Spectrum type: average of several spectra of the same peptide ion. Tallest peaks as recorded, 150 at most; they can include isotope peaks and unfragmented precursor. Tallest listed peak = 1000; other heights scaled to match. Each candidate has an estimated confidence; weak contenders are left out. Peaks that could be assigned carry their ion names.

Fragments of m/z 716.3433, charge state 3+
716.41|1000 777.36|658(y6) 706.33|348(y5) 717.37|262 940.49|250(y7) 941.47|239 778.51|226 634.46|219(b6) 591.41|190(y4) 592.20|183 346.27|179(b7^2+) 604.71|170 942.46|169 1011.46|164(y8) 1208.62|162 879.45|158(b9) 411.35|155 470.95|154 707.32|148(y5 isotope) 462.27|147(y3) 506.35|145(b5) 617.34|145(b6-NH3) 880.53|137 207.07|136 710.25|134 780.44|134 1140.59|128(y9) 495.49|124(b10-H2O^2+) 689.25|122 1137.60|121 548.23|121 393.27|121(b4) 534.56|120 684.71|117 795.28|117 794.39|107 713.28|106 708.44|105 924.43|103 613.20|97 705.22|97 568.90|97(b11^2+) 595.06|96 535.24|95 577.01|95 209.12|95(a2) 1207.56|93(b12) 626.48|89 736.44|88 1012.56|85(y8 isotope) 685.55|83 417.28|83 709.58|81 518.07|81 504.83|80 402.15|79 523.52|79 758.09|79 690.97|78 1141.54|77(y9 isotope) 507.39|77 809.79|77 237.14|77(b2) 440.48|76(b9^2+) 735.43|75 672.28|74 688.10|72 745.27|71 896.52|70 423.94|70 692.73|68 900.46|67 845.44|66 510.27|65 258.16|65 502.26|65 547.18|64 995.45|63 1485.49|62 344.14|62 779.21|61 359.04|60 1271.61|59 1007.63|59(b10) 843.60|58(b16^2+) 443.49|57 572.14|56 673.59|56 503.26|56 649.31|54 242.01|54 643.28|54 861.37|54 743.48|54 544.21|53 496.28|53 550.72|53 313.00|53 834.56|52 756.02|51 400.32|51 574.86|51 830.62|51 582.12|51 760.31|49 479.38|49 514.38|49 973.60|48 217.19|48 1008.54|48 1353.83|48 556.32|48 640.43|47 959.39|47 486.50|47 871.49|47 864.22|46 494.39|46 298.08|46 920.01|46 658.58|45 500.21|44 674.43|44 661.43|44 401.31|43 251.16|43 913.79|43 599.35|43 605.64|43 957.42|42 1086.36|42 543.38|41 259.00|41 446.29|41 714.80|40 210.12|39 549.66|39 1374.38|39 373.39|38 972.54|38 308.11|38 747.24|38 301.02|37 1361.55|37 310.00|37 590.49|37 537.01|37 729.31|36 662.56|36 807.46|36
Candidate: HVGVLQGSTQEAYAN[Deamidated]ETWR (secure, 99%)
Chemical formula: C93H139N27O32 | Explained intensity: 27% | Cleavages seen: 13 of 18 | From protein: Lysine/arginine/ornithine-binding periplasmic protein (argT, P09551) | Residues: 135-153 | Order taken from the database: H1-V2, G3-V4, S8-T9, T17-R19

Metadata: Species: Escherichia coli. Spectra were acquired by HCD fragmentation. MS2 resolution: low (0.5 m/z tolerance).